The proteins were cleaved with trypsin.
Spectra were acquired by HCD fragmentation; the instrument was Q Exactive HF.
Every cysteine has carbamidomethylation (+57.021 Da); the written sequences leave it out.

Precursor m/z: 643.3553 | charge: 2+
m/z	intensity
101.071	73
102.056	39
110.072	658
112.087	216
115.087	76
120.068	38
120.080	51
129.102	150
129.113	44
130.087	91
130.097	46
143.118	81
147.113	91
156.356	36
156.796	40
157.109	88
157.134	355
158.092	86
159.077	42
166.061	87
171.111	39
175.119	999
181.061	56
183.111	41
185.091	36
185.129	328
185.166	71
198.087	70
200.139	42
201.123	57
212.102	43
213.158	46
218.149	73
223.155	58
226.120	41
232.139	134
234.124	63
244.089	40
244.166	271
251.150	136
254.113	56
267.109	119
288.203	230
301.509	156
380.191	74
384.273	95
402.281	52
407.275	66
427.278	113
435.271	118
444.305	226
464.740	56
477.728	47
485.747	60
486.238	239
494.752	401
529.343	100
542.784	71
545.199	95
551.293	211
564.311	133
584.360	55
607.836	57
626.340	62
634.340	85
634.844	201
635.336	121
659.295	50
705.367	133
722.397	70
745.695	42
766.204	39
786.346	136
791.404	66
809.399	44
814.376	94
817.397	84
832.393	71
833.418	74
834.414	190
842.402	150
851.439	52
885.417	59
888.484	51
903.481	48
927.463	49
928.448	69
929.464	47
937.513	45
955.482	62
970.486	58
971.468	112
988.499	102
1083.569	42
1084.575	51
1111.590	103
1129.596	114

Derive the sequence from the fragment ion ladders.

The precursor at m/z 643.3553 with charge 2+ has a neutral mass of 1284.696 Da.

The y series goes from the C-terminus, and its starting value is water plus a proton (19.018):
y1 175.119: +156.101 = R
y3 444.305: +269.186 = possibly L/I + R (order not shown)
y5 722.397: +278.092 = possibly D + Y, or F + M, or M + M(+15.99) (order not shown)
y6 851.439: +129.042 = E
y7 988.499: +137.060 = H
Between the last y ion and the whole peptide (MH+): 297.20 = a gap (residues unknown)

b series read N-terminus first; origin at a proton (1.007):
b2 185.129: +184.122 = possibly A + L/I (order not shown)
b4 435.271: +250.142 = possibly H + L/I (order not shown)
b5 564.311: +129.040 = E
b7 842.402: +278.091 = possibly D + Y, or F + M, or M + M(+15.99) (order not shown)
b8 955.482: +113.080 = L/I
b9 1111.590: +156.108 = R
End of the b ladder to MH+ - H2O: 156.10 = R

From b 185.129, y 988.499 and the neutral mass: 113.08 = L/I

Together the steps give [184.122 Da]LHE[278.091 Da]LRR, with each open stretch written as its mass. L stands for leucine or isoleucine, which have the same mass.

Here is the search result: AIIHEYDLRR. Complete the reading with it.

The gap of 184.122 is AI, calculated 184.121.
The gap of 278.091 is YD, calculated 278.090.
Peptide mass: 1284.694 Da (calculated).

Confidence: firm
What each peak is:
m/z 102.06: imm E
m/z 110.07: imm H
m/z 112.09: imm R-NH3
m/z 129.11: imm R
m/z 157.11: y1-H2O
m/z 157.13: a2
m/z 158.09: y1-NH3
m/z 175.12: y1
m/z 185.13: b2
m/z 223.16: IH-CO internal
m/z 251.15: IH internal
m/z 267.11: HE internal
m/z 380.19: IHE internal
m/z 407.28: a4
m/z 427.28: y3-NH3
m/z 435.27: b4
m/z 444.31: y3
m/z 485.75: y7-H2O++
m/z 486.24: y7-NH3++
m/z 494.75: y7++
m/z 542.78: y8-NH3++
m/z 545.20: HEYD internal
m/z 551.29: y8++
m/z 564.31: b5
m/z 607.84: y9++
m/z 634.84: parent-NH3++
m/z 705.37: y5-NH3
m/z 722.40: y5
m/z 833.42: y6-H2O
m/z 834.41: y6-NH3
m/z 842.40: b7
m/z 851.44: y6
m/z 955.48: b8
m/z 970.49: y7-H2O
m/z 971.47: y7-NH3
m/z 988.50: y7
m/z 1083.57: y8-H2O
m/z 1084.58: y8-H2O isotope
m/z 1111.59: b9